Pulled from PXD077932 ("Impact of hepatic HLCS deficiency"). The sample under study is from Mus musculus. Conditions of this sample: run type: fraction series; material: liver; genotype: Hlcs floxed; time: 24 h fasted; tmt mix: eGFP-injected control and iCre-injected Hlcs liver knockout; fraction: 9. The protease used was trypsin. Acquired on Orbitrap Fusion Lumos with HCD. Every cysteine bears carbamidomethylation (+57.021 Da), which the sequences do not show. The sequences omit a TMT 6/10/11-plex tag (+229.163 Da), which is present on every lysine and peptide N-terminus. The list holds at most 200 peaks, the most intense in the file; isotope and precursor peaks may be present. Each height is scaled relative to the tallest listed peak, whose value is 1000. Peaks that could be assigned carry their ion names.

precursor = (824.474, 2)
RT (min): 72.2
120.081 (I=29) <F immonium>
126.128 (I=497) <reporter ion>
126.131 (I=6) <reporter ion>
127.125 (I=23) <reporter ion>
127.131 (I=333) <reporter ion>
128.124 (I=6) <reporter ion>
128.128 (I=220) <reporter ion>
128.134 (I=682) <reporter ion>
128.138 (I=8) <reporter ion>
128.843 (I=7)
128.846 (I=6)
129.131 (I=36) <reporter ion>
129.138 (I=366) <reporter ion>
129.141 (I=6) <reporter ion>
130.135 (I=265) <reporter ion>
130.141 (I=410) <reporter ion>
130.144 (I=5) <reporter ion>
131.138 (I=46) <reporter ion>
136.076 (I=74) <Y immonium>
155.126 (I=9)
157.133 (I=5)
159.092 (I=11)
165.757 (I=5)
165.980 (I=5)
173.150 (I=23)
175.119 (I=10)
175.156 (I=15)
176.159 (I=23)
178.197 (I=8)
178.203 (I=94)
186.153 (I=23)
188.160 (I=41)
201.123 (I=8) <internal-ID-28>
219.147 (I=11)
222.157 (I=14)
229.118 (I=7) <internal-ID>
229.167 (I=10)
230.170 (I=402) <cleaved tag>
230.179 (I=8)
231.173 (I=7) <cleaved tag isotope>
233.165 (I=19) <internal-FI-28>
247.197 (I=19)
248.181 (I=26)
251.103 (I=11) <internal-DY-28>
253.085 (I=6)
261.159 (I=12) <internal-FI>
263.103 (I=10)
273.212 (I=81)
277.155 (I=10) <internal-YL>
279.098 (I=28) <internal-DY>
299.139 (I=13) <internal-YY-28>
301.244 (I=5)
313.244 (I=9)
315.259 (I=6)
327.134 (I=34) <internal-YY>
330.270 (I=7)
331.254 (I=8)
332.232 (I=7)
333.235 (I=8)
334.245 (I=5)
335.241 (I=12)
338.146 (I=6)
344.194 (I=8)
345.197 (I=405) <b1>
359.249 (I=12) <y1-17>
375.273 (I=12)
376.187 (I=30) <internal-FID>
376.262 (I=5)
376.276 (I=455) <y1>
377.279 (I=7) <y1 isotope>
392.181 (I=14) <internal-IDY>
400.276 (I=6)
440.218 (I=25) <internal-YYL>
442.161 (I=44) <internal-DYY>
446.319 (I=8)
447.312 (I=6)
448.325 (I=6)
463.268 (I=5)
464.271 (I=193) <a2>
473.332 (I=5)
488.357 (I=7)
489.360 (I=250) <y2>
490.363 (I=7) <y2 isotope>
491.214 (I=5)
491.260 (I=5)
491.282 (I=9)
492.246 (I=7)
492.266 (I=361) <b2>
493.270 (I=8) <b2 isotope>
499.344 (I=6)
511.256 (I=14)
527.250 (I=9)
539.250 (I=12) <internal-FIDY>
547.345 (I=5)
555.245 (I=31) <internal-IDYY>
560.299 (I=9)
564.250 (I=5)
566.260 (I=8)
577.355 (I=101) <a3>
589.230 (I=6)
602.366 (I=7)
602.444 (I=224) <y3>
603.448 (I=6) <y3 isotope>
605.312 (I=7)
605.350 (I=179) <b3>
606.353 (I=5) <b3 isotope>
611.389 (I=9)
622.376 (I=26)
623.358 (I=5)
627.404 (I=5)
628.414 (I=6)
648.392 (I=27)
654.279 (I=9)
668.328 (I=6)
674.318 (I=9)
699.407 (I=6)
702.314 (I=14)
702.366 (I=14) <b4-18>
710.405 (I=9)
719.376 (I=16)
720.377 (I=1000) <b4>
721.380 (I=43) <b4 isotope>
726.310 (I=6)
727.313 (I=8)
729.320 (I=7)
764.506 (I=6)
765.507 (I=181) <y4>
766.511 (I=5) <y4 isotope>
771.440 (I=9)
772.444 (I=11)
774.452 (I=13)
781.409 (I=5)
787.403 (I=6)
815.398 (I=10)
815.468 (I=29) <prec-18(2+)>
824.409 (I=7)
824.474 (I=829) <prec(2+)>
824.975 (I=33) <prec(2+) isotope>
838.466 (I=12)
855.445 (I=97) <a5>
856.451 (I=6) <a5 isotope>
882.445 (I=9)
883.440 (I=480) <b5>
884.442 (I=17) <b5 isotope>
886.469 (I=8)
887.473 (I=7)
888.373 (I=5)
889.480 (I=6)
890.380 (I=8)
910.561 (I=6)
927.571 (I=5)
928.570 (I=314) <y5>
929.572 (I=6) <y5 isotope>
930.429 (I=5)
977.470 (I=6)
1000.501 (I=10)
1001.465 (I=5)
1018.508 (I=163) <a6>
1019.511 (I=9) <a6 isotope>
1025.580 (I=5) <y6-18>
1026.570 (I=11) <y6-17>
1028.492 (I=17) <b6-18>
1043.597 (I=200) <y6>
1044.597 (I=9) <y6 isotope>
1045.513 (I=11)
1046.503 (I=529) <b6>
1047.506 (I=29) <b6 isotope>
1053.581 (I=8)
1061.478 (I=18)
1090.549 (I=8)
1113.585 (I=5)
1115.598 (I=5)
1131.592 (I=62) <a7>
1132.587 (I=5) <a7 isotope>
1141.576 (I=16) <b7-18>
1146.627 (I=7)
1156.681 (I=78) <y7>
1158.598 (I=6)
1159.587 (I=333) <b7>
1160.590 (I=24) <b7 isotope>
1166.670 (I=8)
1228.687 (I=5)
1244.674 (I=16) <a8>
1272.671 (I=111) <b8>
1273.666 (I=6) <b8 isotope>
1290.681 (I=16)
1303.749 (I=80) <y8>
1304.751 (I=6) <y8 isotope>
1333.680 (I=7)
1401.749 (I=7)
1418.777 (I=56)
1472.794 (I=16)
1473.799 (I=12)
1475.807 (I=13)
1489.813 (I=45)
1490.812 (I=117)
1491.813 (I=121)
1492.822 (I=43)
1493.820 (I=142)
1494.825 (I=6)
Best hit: DFIDYYLIK
Confidence: secure
Other candidates: none close
Mods: only the fixed ones
Calculated monoisotopic mass: 1646.9325 Da
Backbone bonds with an ion: 8 of 8
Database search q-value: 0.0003